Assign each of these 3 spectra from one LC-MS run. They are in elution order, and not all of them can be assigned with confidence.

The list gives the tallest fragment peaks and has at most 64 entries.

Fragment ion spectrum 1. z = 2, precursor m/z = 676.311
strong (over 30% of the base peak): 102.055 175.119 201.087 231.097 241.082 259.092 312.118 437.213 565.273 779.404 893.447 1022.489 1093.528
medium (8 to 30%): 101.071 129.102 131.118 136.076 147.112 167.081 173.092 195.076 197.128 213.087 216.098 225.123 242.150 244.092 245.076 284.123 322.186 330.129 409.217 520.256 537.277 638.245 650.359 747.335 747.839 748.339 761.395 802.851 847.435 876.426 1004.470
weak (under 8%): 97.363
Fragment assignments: 175.119: y1 +R | 322.186: y2 +F | 409.217: y3 +S | 537.277: y4 +Q | 650.359: y5 +L | 779.404: y6 +T[+27.9949] | 893.447: y7 +N | 1022.489: y8 +E | 1093.528: y9 +A | 259.092: b2 +EE | 330.129: b3 +A | 520.256: y4-NH3 | 761.395: y6-H2O | 876.426: y7-NH3 | 1004.470: y8-H2O | 241.082: b2-H2O | 312.118: b3-H2O | 102.055: a1 | 231.097: a2 | 173.092: internal-EA-CO | 201.087: internal-EA | 216.098: internal-QS | 242.150: internal-LQ | 244.092: internal-EN | 101.071: imm Q
Top candidate: EEAENT[+27.9949]LQSFR - strong

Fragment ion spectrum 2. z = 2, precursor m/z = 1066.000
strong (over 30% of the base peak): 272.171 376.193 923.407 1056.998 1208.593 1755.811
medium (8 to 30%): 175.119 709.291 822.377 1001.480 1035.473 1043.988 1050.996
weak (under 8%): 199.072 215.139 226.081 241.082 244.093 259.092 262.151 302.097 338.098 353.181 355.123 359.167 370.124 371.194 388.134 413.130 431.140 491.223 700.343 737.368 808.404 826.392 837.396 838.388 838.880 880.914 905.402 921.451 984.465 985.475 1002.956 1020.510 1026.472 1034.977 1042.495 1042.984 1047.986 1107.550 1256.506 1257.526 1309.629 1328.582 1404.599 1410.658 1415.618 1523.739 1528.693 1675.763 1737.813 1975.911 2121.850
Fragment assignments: none
Top candidate: no confident match

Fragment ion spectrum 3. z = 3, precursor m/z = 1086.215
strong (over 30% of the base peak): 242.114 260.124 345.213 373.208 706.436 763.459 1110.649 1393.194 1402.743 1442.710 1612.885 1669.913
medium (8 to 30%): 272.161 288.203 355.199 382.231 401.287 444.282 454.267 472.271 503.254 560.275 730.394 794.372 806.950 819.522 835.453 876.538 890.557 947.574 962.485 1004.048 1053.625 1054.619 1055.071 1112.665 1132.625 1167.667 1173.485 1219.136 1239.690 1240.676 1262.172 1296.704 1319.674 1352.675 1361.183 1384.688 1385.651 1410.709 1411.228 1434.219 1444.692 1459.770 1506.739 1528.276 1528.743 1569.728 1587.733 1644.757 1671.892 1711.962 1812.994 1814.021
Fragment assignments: 288.203: y2 +LR | 401.287: y3 +I | 706.436: y6 +PHA | 819.522: y7 +L | 890.557: y8 +A | 1053.625: y9 +Y | 1110.649: y10 +G | 1296.704: y11 +E[+57.0215] | 1459.770: y12 +Y | 730.394: y12++ | 1669.913: y14 +PI | 835.453: y14++ | 1004.048: y17++ +HTV | 1132.625: y20++ +GVT | 1262.172: y23++ +SGD | 1319.674: y24++ +D | 1393.194: y25++ +M[+15.9949] | 1442.710: y26++ +V | 260.124: b3 +TTG | 373.208: b4 +I | 472.271: b5 +V | 1587.733: b16 | 794.372: b16++ | 345.213: y6-NH3++ | 1361.183: y25-CH4SO++ | 1384.688: y25-NH3++ | 1434.219: y26-NH3++ | 242.114: b3-H2O | 355.199: b4-H2O | 454.267: b5-H2O | 1569.728: b16-H2O | 444.282: a5 | 272.161: internal-TGI | 560.275: internal-PIYE[+57.0215]
Top candidate: TTGIVM[+15.9949]DSGDGVTHTVPIYE[+57.0215]GYALPHAILR - weak; else TTGIVM[+15.9949]DSGDGVTH[+57.0215]TVPIYEGYALPHAILR - very weak; else TTGIVM[+15.9949]DSGDGVTHTVPIYEGYALPH[+57.0215]AILR - very weak

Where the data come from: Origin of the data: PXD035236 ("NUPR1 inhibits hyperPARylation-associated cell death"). Organism: Homo sapiens. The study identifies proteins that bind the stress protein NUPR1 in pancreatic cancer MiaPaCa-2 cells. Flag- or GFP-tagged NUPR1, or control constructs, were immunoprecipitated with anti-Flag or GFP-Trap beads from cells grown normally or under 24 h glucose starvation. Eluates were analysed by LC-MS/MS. The sample: strain: MiaPaCa-2; material: cell lysate immunoprecipitate; genotype: Flag-NUPR1 overexpression; treatment: glucose starvation; time: 24 h; extract: anti-Flag immunoprecipitation. Peptides were generated by digestion with trypsin. The peptide ions were fragmented by HCD; the mass spectrometer was Q Exactive Plus.